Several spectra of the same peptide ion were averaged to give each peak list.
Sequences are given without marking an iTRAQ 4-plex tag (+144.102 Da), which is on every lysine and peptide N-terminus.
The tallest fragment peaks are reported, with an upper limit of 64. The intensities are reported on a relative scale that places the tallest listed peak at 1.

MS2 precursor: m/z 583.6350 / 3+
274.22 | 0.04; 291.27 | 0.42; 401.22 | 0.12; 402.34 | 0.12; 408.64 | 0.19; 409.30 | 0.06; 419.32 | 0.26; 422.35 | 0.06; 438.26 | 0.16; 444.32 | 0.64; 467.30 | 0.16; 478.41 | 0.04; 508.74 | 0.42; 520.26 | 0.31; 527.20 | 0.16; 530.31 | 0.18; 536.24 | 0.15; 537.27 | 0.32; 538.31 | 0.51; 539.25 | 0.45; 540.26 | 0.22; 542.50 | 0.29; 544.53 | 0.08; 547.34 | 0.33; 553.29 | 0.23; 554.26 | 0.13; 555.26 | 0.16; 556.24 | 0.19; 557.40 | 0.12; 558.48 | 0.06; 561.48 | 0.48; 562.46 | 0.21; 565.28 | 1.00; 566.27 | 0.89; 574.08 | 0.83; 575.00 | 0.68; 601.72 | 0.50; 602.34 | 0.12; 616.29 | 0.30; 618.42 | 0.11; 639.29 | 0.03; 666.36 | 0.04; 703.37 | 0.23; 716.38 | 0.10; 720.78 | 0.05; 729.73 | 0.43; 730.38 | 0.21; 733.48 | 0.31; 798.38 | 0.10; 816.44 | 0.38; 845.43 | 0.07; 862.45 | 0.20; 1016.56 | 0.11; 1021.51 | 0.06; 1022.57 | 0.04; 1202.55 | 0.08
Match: EAEAASLAEDAQQK [very high, 99%]
Calculated mass: 1747.8832 Da | Bond coverage: 9 of 13 | Protein match: Protein PLASTID TRANSCRIPTIONALLY ACTIVE 16, chloroplastic (PTAC16, Q9STF2) | Protein's organism: Arabidopsis thaliana | Residues the ladder does not order: E1-A5
Interpreted peaks: {"444.32": "b8++", "601.72": "b11++", "729.73": "b13++", "508.74": "b9++", "291.27": "y1+", "816.44": "b7+", "547.34": "y3+", "733.48": "y5+", "616.29": "b5+", "419.32": "y2+", "703.37": "b6+", "862.45": "y6+", "408.64": "b7++", "530.31": "y3-NH3+", "467.30": "y7++", "527.20": "b4-H2O+", "402.34": "y2-NH3+", "401.22": "y2-H2O+", "618.42": "y4+", "1016.56": "b9+", "716.38": "y5-NH3+", "1202.55": "b11+", "845.43": "y6-NH3+", "720.78": "b13-H2O++"}

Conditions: Sample origin: Arabidopsis thaliana. The method of fragmentation was CID. Fragments were measured at unit resolution, so match them within 0.5 m/z.